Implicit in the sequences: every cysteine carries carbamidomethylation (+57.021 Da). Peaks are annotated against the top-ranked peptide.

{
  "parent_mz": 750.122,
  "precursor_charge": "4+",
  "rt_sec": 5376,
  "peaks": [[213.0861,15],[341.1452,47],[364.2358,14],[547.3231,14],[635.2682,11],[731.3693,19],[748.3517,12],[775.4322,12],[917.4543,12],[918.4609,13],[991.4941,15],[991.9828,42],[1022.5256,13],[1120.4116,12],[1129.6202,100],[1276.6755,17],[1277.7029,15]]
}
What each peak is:
- y5, 547.32
- y7 +EV, 775.43
- y10 +PEK, 1129.62
- y11 +F, 1276.68
- y17++, 991.49
- b7, 731.37
- b8 +W, 917.45
- int(PD), 213.09
- int(PDQ), 341.15
- b8 isotope, 918.46
Best candidate: GIKVM(ox)ADWVPDQMYAFPEKEVVTATR
Estimated confidence: probable, 90%
Next best: nothing close
Modifications: oxidation on M5
Calculated monoisotopic mass: 2996.4776 Da
Backbone bonds with an ion: 7 of 25
Protein: Glucosyltransferase-I (gtfB, P08987)
Protein's organism: Streptococcus mutans
Residues the ladder does not order: G1-D7, P10-A15, P17-K19, E20-V21, V22-R26

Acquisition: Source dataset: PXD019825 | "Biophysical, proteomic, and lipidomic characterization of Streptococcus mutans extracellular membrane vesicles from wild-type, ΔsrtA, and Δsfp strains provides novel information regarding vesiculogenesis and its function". Taxonomy: Streptococcus mutans serotype C. Proteins were digested with trypsin. Instrument used: Q Exactive HF.